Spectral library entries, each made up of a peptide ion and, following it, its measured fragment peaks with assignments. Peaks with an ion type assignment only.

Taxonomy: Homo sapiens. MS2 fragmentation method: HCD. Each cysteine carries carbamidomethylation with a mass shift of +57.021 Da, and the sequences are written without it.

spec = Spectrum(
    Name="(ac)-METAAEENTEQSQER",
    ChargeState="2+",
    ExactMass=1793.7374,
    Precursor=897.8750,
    mz_array=[102.0548, 146.0630, 173.0917, 174.0580, 175.1182, 216.0968, 303.1012, 386.1379, 404.1494, 432.2140, 457.1722, 475.1826, 519.2476, 546.2165, 647.3076, 776.3443, 991.4417, 1103.4390, 1120.4742, 1249.5433, 1320.5570],
    intensity_array=[20, 14, 13, 48, 19, 10, 21, 100, 34, 9, 98, 21, 35, 20, 33, 12, 30, 12, 44, 61, 42],
    ann=["Imm-E", "a1", "internal TA", "b1", "y1", "internal NT", "b2", "b3-H2O", "b3", "y3", "b4-H2O", "b4", "y4", "b5", "y5", "y6", "y8", "y9-NH3", "y9", "y10", "y11"]
)
P(correct): 0.99

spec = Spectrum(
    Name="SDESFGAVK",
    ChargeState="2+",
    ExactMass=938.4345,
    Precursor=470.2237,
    mz_array=[120.0810, 129.1023, 130.0862, 147.1127, 175.0712, 185.0554, 199.0710, 203.0660, 217.0816, 228.1696, 235.1078, 245.0762, 246.1809, 261.1597, 276.1342, 292.1289, 314.0972, 317.2179, 332.1078, 363.1654, 374.2390, 375.2017, 401.1312, 521.3079, 608.3392, 719.3701, 737.3814, 834.3961, 852.4041],
    intensity_array=[10, 15, 13, 19, 65, 9, 6, 85, 12, 2, 2, 15, 29, 2, 12, 10, 11, 8, 12, 13, 42, 2, 3, 46, 82, 28, 100, 6, 23],
    ann=["Imm-F", "y1-H2O", "y1-NH3", "y1", "a2", "b2-H2O", "internal ES-H2O", "b2", "internal ES", "y2-H2O", "internal SF", "internal DE", "y2", "y5++", "internal FGA", "internal SFG", "b3-H2O", "y3", "b3", "internal SFGA", "y4", "internal FGAV", "b4-H2O", "y5", "y6", "y7-H2O", "y7", "y8-H2O", "y8"]
)
P(correct): 0.99